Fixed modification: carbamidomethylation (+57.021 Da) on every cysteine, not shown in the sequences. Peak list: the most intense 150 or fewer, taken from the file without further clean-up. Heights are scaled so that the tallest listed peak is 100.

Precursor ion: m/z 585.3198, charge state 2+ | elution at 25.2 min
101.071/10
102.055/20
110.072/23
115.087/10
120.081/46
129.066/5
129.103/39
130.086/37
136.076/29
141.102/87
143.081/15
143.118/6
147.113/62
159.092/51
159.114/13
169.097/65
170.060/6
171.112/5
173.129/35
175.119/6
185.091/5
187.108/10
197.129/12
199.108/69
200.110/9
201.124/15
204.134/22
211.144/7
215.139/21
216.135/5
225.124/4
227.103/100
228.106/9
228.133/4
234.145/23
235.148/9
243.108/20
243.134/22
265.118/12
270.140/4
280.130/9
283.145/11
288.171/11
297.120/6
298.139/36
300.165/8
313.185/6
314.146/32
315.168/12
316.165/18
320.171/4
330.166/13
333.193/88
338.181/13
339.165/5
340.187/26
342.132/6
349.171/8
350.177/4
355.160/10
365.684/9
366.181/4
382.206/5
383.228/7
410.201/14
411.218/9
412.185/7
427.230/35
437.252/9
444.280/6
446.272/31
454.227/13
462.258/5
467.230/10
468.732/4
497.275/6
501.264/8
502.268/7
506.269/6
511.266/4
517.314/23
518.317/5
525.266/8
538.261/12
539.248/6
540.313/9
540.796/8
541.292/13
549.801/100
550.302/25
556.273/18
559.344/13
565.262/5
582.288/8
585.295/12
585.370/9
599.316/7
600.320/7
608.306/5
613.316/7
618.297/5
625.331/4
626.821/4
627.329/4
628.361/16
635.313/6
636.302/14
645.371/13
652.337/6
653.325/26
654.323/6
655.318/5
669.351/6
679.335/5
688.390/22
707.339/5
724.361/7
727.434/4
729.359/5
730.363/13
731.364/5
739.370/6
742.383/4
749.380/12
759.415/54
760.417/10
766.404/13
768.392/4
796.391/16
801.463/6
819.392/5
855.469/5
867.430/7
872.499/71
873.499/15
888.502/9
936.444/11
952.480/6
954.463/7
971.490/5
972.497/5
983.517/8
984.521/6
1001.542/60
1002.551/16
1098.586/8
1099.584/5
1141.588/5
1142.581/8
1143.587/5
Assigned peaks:
147.11: y1
333.19: y2
446.27: y3
517.31: y4
645.37: y5
759.42: y6
872.50: y7
1001.54: y8
1098.59: y9
549.80: y9(2+)
169.10: b2
298.14: b3
525.27: b5
653.33: b6
724.36: b7
129.10: y1-H2O
130.09: y1-NH3
316.17: y2-NH3
742.38: y6-NH3
855.47: y7-NH3
540.80: y9-H2O(2+)
541.29: y9-NH3(2+)
280.13: b3-H2O
635.31: b6-H2O
636.30: b6-NH3
707.34: b7-NH3
141.10: a2
270.14: a3
497.28: a5
625.33: a6
199.11: internal PE-CO
215.14: internal EL-CO
225.12: internal EL-H2O
227.10: internal PE
228.13: internal LN
243.11: internal NQ
243.13: internal EL
313.19: internal QAI
314.15: internal NQA
340.19: internal PEL
427.23: internal LNQA
454.23: internal PELN
582.29: internal PELNQ
101.07: immonium Q
102.06: immonium E
159.09: immonium W
200.11: internal PE-CO iso1
228.11: internal PE iso1
518.32: y4 iso1
550.30: y9(2+) iso1
654.32: b6 iso1
760.42: y6 iso1
873.50: y7 iso1
1002.55: y8 iso1
1099.58: y9 iso1
Best hit: APELNQAIWK, probability 99%
Modifications: none
Formula: C54H84N14O15
Monoisotopic mass: 1168.6241 Da
Precursor mass error: +0.8 ppm
Explained intensity: 62%
Cleavages seen: 9 of 9
Termini: one end was not made by the enzyme

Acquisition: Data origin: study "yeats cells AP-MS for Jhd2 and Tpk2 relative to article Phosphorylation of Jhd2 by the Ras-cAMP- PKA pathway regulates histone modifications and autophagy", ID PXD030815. Biological source: Saccharomyces cerevisiae. Sample conditions: material: affinity-purified protein complexes from cell lysate; medium: YPD rich medium; time: grown to OD600 1.0; extract: anti-FLAG or IgG bead affinity purification, on-bead trypsin digest. The protease used was trypsin. How were the spectra acquired? On Q Exactive HF, using HCD.